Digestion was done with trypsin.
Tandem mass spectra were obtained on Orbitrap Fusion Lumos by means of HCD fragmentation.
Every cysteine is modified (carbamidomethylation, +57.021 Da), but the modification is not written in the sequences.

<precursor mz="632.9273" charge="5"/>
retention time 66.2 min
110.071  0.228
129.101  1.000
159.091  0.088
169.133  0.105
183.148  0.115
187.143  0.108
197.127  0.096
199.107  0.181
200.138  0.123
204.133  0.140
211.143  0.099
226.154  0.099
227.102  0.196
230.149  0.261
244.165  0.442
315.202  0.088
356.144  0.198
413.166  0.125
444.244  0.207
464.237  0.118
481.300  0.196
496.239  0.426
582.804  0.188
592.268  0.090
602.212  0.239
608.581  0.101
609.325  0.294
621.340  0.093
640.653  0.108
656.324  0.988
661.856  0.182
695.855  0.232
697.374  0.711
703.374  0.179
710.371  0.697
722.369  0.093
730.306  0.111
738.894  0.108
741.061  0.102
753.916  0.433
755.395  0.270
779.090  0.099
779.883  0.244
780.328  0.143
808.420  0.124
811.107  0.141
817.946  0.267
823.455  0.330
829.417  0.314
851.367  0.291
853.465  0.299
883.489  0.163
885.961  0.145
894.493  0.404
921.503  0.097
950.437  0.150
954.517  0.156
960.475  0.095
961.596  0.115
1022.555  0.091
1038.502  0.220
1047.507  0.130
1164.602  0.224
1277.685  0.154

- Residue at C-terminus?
  Lysine, K.

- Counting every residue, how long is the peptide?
  Peptide length = 29 residues.

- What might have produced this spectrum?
  PEEMDKPLISLHLVDSDSSLAKVPDEAPK (prob. 99%)

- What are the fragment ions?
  {"244.165": "y(2)", "315.202": "y(3)", "444.244": "y(4)", "656.324": "y(6)", "755.395": "y(7)", "883.489": "y(8)", "954.517": "y(9)", "621.340": "y(12)²⁺", "722.369": "y(14)²⁺", "779.883": "y(15)²⁺", "829.417": "y(16)²⁺", "885.961": "y(17)²⁺", "703.374": "y(20)³⁺", "741.061": "y(21)³⁺", "811.107": "y(23)³⁺", "227.102": "b(2)", "356.144": "b(3)", "602.212": "b(5)", "730.306": "b(6)", "695.855": "b(12)²⁺", "464.237": "b(12)³⁺", "960.475": "b(17)²⁺", "640.653": "b(17)³⁺", "1047.507": "b(19)²⁺", "129.101": "y(1)-H2O", "226.154": "y(2)-H2O", "1038.502": "b(19)-H2O²⁺", "199.107": "a(2)", "413.166": "internal-PDEA", "110.071": "immonium H"}

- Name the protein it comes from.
  Metalloreductase STEAP3 (STEAP3, Q658P3), residues 2 to 30.

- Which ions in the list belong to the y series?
  y2, y3, y4, y6, y7, y8, y9, y12, y14, y15, y16, y17, y20, y21 and y23.

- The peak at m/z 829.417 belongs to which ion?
  The signal at m/z 829.417 corresponds to y(16)²⁺, namely the last 16 residues (VDSDSSLAKVPDEAPK), charge 2+.